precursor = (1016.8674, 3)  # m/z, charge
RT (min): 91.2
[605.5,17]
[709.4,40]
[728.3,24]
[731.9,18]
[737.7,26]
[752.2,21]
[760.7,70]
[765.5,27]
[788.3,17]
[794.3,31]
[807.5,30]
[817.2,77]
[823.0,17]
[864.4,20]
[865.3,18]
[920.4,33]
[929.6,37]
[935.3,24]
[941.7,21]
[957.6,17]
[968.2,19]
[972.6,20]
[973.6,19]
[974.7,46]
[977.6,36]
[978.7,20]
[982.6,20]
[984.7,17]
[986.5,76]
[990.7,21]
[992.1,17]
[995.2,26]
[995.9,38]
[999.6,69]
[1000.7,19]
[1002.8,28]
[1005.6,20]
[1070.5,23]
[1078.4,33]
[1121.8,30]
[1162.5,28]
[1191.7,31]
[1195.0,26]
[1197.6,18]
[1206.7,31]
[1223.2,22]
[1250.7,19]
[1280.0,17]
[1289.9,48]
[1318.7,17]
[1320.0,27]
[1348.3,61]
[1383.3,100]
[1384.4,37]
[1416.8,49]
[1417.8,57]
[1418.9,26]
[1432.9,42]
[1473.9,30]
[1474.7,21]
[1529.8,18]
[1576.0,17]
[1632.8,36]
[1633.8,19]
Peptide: [+57.0215]-KVADALANAAGHLDDLPGALSALSDLHAHK
Confidence in the match: possible, 45%
Also possible: K[+57.0215]VADALANAAGHLDDLPGALSALSDLHAHK, unlikely, 15%; KVAD[+57.0215]ALANAAGHLDDLPGALSALSDLHAHK, unlikely, 10%
These differ only in where the modification sits.
Fragment assignments (first sequence):
y(5) 605.5
b(15)^2+ 760.7
y(15)^2+ 765.5
y(7) 807.5
b(16)^2+ 817.2
y(16)^2+ 823.0
y(8) 920.4
b(19)^2+ 929.6
b(10) 982.6
b(20)^2+ 986.5
y(19)^2+ 1005.6
y(10) 1078.4
b(23)^2+ 1121.8
y(23)^2+ 1162.5
y(11) 1191.7
y(24)^2+ 1197.6
y(26)^2+ 1289.9
y(14) 1416.8
y(15) 1529.8
b(16) 1632.8
b(16) iso1 1633.8

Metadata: The material is from Mus musculus. Conditions of this sample: strain: C57BL/6J; material: soleus muscle; treatment: hypergravity. Proteolysis: trypsin. Recorded on LTQ Orbitrap Elite. Fragment masses are of low resolution, good to about 0.5 m/z.